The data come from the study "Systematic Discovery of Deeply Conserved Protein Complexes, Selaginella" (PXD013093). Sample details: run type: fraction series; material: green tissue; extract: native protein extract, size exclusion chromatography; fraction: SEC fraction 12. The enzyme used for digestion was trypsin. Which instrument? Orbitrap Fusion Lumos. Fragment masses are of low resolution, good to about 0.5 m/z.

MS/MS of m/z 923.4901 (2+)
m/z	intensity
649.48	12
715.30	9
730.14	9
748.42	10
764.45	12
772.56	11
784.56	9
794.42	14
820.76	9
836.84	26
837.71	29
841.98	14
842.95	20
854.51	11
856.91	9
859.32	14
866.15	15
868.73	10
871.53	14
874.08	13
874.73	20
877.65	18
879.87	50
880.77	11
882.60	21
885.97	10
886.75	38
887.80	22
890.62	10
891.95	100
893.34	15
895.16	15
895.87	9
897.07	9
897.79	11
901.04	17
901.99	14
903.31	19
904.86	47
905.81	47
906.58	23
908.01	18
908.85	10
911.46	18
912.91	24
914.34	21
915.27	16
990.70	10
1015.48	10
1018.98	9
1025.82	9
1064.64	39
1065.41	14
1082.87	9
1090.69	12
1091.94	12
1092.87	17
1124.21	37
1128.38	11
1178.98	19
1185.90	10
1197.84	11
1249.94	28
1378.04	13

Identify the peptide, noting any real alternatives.
1. VPSGQQASTLLDLM[Oxidation]TIR, probability 0.99

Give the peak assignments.
649.48 y5, 764.45 y6, 877.65 y7, 990.70 y8, 1091.94 y9, 1178.98 y10, 1249.94 y11, 1378.04 y12, 1082.87 b11, 1197.84 b12, 1064.64 b11-H2O

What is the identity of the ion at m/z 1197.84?
That peak, m/z 1197.84, is b12: the first 12 residues (VPSGQQASTLLD), charge 1+.

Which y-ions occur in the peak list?
y5, y6, y7, y8, y9, y10, y11 and y12.